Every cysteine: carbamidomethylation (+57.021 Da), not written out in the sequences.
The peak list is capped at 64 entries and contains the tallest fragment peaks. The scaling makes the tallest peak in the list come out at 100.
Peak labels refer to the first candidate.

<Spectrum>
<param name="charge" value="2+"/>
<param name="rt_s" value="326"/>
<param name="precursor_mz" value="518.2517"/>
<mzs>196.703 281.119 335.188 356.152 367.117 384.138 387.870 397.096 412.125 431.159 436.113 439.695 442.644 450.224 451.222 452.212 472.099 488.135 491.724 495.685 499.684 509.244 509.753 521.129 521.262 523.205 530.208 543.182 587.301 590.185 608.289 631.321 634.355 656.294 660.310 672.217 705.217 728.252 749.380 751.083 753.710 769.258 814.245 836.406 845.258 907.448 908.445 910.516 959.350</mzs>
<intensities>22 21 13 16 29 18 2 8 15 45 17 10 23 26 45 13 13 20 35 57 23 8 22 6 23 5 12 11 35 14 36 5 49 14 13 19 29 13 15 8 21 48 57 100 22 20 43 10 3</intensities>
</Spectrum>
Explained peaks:
- y8+, 836.41
- y6+, 634.36
- y4+, 450.22
- y5+, 521.26
- p-NH3++, 509.75
- y9+, 907.45
- y7+, 749.38
- b7-NH3+, 656.29
- p-H2O++, 509.24
Peptide matches:
1. QASDLASTSR (0.99)
Mods: none
Theoretical neutral mass: 1034.4993 Da
Precursor error: -10.0 ppm
Intensity explained: 24%
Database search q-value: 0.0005
Protein match: PCI domain-containing protein (PDIGIT_LOCUS8733, A0A9W4UFS5)
Protein positions: 48-57
Taxon: Periconia digitata
Order taken from the database: S7-R10

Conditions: The sample material stems from Periconia digitata. Recorded for this sample: strain: Y3 (CNCM I-4278); material: mycelium. Digestion of the proteins employed trypsin. Instrument for these spectra: timsTOF Pro.